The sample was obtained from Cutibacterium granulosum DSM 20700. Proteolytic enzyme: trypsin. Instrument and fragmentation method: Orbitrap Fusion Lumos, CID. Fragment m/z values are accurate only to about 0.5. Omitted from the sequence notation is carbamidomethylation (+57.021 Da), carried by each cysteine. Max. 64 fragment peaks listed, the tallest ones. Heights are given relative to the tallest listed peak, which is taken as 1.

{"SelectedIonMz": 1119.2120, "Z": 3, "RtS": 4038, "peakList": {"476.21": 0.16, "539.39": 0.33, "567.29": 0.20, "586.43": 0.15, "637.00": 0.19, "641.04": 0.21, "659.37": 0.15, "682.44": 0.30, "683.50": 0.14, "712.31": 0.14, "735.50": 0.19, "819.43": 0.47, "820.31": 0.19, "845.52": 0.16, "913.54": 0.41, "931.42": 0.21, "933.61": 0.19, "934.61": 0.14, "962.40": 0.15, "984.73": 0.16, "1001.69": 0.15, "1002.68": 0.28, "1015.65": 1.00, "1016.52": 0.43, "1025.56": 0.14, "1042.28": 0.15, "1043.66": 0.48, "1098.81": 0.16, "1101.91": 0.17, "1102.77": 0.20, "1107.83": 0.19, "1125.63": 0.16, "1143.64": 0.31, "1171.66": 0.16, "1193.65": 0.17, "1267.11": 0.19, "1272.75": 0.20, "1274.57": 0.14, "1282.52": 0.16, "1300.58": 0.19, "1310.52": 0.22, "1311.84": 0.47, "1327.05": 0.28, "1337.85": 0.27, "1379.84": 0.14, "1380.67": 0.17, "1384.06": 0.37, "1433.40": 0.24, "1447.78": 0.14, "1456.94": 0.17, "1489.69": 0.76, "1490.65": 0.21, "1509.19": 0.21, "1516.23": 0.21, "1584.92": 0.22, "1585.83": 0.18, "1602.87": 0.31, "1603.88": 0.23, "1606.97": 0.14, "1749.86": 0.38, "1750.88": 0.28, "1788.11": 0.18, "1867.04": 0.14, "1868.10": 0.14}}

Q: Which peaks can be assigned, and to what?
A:
567.29,y5
682.44,y6
819.43,y7
1015.65,y9
1143.64,y10
1272.75,y11
637.00,y11^2
1489.69,y13
1602.87,y14
1749.86,y15
1042.28,y18^2
1098.81,y19^2
1384.06,y25^2
1447.78,y26^2
1516.23,y27^2
1043.66,y28^3
1002.68,b10
1606.97,b16
1867.04,b18
1337.85,b25^2
1125.63,y10-H2O
913.54,b9-H2O
683.50,y6 13C
820.31,y7 13C
1016.52,y9 13C
1490.65,y13 13C
1603.88,y14 13C
1750.88,y15 13C
1868.10,b18 13C

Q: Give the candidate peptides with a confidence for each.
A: AGVPHQINNAASLFSVFLGCEQPVHDYEGAK (99%)

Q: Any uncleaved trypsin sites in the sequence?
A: No missed cleavages.